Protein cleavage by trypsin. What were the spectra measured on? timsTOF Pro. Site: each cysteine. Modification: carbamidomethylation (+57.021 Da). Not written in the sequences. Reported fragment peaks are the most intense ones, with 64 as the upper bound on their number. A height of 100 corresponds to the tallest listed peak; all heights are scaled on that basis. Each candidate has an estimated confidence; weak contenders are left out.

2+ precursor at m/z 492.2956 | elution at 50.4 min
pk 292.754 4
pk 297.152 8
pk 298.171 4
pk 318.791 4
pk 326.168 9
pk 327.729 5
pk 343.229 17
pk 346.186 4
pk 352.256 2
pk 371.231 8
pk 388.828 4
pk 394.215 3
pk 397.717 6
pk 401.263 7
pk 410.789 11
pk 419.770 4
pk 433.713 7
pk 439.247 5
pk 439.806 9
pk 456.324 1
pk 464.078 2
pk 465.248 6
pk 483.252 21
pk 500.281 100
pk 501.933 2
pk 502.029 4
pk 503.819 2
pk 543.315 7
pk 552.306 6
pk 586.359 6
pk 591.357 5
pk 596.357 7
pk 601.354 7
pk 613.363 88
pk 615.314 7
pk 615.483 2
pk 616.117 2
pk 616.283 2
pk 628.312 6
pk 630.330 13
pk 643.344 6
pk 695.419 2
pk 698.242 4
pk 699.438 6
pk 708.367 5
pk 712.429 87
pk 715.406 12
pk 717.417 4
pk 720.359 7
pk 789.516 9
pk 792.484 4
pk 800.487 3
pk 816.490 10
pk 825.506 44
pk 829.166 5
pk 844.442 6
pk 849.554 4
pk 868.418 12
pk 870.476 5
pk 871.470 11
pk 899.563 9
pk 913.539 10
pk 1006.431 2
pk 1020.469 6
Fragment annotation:
mz,ion
500.281,y4
613.363,y5
712.429,y6
825.506,y7
371.231,b4
483.252,y4-NH3
343.229,a4
326.168,internal PEV
Peptide: ASLVLPEVR
Match probability: 0.98
Alternative assignments: nothing close
Modifications: none
Precursor mass error: -4.6 ppm
Matched intensity: 54%
Bonds covered: 4 of 8
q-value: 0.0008
Neutral mass: 982.577 Da
Residues whose order the peaks leave open: A1-S2, P6-R9